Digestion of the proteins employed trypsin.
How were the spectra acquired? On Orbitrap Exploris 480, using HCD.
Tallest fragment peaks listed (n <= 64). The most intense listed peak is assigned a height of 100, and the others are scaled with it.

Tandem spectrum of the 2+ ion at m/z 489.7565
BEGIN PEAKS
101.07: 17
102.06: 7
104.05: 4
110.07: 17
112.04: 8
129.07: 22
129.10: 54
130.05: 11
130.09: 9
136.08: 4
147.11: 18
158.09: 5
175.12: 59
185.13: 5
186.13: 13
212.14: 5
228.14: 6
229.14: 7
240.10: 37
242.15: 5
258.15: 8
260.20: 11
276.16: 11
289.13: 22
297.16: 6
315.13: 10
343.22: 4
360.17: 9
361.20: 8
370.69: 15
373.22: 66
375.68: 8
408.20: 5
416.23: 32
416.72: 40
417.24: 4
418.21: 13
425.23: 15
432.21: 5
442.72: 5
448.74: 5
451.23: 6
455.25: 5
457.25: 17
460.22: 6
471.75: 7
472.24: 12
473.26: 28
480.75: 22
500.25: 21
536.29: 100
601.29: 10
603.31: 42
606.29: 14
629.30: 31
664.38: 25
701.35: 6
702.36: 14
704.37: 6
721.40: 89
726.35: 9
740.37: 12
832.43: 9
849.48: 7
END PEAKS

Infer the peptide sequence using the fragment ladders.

At charge 2+, a precursor m/z of 489.7565 gives a neutral mass of 977.498 Da.

Here is the y series, read from the C-terminus and starting from water plus a proton (19.018):
y1 175.12: +156.10 = R
y3 373.22: +198.10 = possibly P + T
y4 536.29: +163.07 = Y
y5 664.38: +128.09 = K
y6 721.40: +57.02 = G
Spacing between the final y ion and MH+: 257.11 = possibly A + W, or E + Q

Series: b; read from: N-terminus; start: a proton (1.007):
b1 130.05: +129.04 = a mass that would fit E
b3 315.13: +185.08 = possibly A + N, or G + Q
b5 606.29: +291.16 = possibly K + Y
Delta mass, final b ion to full peptide (MH+ minus water): 354.21 = an open gap

Across the two ladders, b 130.05 to the complement of y 721.40: 128.06 = Q

These steps get as far as <gap 129.04>QGKY<gap 198.10>R, leaving the gaps open.

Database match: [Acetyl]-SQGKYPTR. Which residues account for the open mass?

- [Acetyl]-S: calculated 129.043, observed 129.04
- PT: calculated 198.100, observed 198.10
Its calculated mass is 977.493 Da, and the precursor gives 977.498.

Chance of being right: 99%
Ions assigned:
y1 175.12
y3 373.22
y4 536.29
y5 664.38
y6 721.40
y6(2+) 361.20
y7(2+) 425.23
b1 130.05
b3 315.13
b5 606.29
y1-NH3 158.09
y6-NH3 704.37
y7-NH3 832.43
y7-H2O(2+) 416.23
y7-NH3(2+) 416.72
b2-H2O 240.10
a1 102.06
prec-H2O(2+) 480.75
int. GK 186.13
imm. Q 101.07
imm. Y 136.08
Probably mixed in: IRDDEPHGEIER/3 at m/z 489.24, with b4 500.25, y5 603.31, b5 629.30, b6 726.35, y6 740.37